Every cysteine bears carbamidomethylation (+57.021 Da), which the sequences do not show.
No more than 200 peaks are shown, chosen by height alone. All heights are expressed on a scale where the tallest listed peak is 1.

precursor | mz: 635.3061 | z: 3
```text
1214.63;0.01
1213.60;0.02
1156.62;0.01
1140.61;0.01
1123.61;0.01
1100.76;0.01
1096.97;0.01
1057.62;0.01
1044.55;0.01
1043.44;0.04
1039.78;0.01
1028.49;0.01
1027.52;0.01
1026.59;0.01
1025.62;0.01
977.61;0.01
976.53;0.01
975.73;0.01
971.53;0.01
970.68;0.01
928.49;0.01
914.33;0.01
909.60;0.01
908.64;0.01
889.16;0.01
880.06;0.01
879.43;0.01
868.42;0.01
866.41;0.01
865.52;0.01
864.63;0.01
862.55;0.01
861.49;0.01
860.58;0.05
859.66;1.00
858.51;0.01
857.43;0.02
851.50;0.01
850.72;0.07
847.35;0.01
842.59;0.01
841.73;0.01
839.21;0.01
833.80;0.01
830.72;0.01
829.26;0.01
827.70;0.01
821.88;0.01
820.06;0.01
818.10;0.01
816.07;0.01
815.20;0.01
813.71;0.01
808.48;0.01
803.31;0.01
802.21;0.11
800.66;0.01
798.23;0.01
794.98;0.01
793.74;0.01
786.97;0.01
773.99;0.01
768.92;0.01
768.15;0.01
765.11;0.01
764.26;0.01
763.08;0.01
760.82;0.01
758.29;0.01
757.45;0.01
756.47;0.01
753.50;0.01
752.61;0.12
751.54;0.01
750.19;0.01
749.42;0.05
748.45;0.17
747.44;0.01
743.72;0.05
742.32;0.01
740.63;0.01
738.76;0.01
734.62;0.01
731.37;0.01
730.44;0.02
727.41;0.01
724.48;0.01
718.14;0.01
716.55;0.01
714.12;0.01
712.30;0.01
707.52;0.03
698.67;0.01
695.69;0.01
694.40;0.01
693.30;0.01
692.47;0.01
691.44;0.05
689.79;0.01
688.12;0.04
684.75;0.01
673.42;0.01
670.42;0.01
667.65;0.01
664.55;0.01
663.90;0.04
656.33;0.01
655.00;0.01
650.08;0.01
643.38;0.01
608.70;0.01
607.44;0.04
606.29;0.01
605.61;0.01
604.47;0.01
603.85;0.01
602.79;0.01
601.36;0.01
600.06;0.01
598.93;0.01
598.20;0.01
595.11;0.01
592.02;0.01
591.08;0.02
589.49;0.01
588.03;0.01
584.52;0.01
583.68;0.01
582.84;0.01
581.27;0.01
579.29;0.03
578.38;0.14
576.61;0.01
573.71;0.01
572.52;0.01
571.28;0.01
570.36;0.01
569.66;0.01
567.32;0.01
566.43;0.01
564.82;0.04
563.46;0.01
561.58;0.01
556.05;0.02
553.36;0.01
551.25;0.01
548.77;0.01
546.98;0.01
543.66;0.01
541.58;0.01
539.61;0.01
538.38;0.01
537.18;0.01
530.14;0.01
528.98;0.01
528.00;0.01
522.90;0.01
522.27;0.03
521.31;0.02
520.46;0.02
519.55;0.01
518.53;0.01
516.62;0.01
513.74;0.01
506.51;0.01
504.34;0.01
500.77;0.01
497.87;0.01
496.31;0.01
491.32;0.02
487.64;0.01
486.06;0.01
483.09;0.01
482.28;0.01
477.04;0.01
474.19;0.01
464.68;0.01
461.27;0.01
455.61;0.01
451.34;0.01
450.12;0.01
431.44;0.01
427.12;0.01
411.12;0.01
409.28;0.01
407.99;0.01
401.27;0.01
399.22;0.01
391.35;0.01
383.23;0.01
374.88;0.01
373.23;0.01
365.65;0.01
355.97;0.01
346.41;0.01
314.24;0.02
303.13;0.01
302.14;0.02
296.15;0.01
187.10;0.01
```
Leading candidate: SVDVENHFDIGISNTEK
Match probability: 99%
Precursor error: +0.3 ppm
Residues the ladder does not order: S1-V2, N6-D9, N14-K17
Annotated peaks: 859.66 y15²⁺, 748.45 y7, 578.38 y5, 752.61 y13²⁺, 802.21 y14²⁺, 749.42 y7 iso1, 691.44 y6, 607.44 b11²⁺, 688.12 y12²⁺, 1043.44 b9, 663.90 b12²⁺, 522.27 b9²⁺, 579.29 y5 iso1, 707.52 b13²⁺, 692.47 y6 iso1, 1044.55 b9 iso1

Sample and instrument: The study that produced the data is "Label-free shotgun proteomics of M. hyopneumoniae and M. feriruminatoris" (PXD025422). The study's record names Mesomycoplasma hyopneumoniae 232 and Mycoplasma feriruminatoris. The sample: strain: 232; material: cells; medium: Hayflick medium without glucose with 0.5% sodium pyruvate; time: 48 h growth. The proteins underwent trypsin digestion. Tandem mass spectra were obtained on LTQ Orbitrap Velos by means of CID fragmentation. Fragments were measured at unit resolution, so match them within 0.5 m/z.